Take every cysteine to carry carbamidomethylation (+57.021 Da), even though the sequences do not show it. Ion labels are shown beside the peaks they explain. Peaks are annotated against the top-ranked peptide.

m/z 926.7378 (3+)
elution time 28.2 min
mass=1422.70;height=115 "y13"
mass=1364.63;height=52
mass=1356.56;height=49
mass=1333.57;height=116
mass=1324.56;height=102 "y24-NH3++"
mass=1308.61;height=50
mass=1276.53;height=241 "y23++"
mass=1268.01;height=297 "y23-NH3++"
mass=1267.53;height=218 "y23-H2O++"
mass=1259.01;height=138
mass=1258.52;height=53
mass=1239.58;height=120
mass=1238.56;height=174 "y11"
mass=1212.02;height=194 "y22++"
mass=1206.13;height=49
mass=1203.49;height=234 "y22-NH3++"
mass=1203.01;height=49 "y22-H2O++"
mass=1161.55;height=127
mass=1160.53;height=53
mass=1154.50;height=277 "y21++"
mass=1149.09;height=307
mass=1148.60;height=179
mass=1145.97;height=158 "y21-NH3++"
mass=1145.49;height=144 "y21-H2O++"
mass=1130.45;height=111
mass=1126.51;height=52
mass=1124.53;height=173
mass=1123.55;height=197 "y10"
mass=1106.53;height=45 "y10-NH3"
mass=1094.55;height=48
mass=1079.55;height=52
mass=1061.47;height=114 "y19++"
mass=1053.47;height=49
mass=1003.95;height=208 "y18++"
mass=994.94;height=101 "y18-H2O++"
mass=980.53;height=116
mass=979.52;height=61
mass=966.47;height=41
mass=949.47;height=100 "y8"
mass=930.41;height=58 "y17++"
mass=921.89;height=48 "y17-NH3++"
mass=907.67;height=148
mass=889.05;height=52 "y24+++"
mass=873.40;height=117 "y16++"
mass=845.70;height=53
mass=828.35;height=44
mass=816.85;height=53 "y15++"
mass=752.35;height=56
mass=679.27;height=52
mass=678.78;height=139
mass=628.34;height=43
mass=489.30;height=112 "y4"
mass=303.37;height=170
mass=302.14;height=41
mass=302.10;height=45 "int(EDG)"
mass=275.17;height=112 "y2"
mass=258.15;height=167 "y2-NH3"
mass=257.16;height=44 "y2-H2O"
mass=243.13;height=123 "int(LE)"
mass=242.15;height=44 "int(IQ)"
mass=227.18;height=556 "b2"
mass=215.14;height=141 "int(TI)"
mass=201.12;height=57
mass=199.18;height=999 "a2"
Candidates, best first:
  LLEDGEDFNLGDALDSSNSMQTIQK with a calcium ion in place of two protons (+37.947 Da) (unlocalised) [strong]
From protein: Keratin, type I cytoskeletal 18 (KRT18, P05783)
Species: Homo sapiens
Measured neutral mass: 2777.192 Da

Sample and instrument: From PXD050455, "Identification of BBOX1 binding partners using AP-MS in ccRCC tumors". Sample source (organism): Homo sapiens. Sample details: material: cell-derived xenograft tumor; extract: HA-agarose immunoprecipitate, tryptic digest. The digest was prepared with trypsin. Fragmentation: HCD; instrument: Q Exactive HF.